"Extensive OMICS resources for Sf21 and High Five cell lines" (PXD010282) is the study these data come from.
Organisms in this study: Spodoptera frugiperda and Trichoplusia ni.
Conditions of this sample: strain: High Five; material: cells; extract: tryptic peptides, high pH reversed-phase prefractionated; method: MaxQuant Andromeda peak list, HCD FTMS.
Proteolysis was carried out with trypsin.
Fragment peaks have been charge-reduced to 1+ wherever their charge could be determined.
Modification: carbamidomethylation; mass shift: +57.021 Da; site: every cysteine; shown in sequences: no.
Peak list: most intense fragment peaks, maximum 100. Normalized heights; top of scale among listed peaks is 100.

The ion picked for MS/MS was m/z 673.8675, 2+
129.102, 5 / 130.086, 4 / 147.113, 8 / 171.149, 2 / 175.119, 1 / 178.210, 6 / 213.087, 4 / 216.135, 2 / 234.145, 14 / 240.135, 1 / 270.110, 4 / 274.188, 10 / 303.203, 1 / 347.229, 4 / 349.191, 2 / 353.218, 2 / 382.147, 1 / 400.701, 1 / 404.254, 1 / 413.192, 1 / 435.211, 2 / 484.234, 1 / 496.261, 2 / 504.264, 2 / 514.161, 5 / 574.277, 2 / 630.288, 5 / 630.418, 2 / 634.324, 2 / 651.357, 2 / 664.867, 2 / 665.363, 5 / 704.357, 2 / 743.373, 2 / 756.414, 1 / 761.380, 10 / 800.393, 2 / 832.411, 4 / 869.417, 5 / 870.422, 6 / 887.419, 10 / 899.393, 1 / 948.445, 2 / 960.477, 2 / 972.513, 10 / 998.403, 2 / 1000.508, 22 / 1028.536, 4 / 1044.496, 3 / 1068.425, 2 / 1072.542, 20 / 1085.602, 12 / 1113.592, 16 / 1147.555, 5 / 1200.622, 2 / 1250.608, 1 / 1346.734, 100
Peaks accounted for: 129.102 [y1-18] | 130.086 [y1-17] | 147.113 [y1] | 216.135 [y2-18] | 234.145 [y2] | 347.229 [y3] | 400.701 [b7^2] | 435.211 [b8-18^2] | 630.288 [b5] | 664.867 [parent-18^2] | 665.363 [parent-17^2] | 743.373 [b6] | 800.393 [b7] | 869.417 [b8-18] | 887.419 [b8] | 972.513 [a9] | 1000.508 [b9] | 1072.542 [y10-17] | 1085.602 [a10] | 1113.592 [b10] | 1200.622 [b11] | 1346.734 [parent]
Interpretation: RTENELGSLISK (very high)
Elemental formula: C56H99N17O21 | Mass error: +0.2 ppm | Share of listed intensity explained: 72% | Measured neutral mass: 1345.720 Da | Stretches of unproven order: R1-E5